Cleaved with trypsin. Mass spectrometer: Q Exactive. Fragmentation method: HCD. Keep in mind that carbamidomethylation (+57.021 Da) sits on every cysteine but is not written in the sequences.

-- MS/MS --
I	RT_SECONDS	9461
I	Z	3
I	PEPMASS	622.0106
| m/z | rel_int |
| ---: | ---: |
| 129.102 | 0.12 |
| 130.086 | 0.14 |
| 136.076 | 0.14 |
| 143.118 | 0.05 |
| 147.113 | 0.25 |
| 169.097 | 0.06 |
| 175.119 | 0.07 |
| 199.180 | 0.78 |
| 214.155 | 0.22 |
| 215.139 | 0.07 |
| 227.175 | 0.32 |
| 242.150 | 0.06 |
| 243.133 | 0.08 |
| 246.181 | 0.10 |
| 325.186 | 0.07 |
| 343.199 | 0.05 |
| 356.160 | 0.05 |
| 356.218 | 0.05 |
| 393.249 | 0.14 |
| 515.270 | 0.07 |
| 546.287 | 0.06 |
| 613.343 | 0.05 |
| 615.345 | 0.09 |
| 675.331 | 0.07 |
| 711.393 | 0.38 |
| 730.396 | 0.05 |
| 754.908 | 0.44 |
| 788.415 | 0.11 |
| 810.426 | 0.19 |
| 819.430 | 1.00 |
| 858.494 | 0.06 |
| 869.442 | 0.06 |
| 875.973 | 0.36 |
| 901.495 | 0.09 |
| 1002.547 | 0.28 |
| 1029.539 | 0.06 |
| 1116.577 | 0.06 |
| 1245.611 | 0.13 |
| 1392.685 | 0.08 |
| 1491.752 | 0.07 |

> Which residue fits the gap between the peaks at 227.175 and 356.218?
The gap comes to 129.043. The residue that fits is glutamate (E), residue mass 129.043.

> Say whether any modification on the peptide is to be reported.
No.

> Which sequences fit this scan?
ILESPSVLRPTYDFVK, probability 0.99

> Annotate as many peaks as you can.
129.102 y1-H2O; 130.086 y1-NH3; 136.076 imm(Y); 147.113 y1; 199.180 a2; 215.139 int(LE-CO); 227.175 b2; 243.133 int(LE); 246.181 y2; 356.218 b3; 393.249 y3; 711.393 y12++; 754.908 y13++; 810.426 y14-H2O++; 819.430 y14++; 869.442 y7; 875.973 y15++

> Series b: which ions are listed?
b2 and b3.